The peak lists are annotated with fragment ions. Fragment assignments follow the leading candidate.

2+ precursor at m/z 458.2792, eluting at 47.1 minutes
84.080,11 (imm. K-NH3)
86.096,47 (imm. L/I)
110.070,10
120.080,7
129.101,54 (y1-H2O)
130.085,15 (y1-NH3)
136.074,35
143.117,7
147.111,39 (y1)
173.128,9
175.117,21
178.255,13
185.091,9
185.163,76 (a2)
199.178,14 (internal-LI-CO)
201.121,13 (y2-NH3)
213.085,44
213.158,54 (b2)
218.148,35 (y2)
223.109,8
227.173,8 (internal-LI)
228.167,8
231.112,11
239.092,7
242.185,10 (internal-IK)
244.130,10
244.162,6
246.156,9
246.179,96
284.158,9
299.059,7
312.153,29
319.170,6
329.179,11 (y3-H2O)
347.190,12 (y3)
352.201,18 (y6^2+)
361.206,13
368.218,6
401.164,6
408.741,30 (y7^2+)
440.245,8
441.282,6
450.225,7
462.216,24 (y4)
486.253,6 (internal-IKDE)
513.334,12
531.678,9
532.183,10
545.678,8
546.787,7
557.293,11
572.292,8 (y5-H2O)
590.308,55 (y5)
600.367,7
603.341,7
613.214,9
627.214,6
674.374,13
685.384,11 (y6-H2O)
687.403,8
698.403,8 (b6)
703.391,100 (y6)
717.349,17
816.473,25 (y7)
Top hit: VLIKDEAK
Assignment confidence: 99%
Error: +0.2 ppm; Explained intensity: 56%; Backbone bonds with an ion: 7 of 7; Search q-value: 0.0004; Precursor neutral mass: 914.544 Da

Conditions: The sample: organism: Saccharomyces cerevisiae. Enzyme: trypsin. Peptide fragmentation: HCD.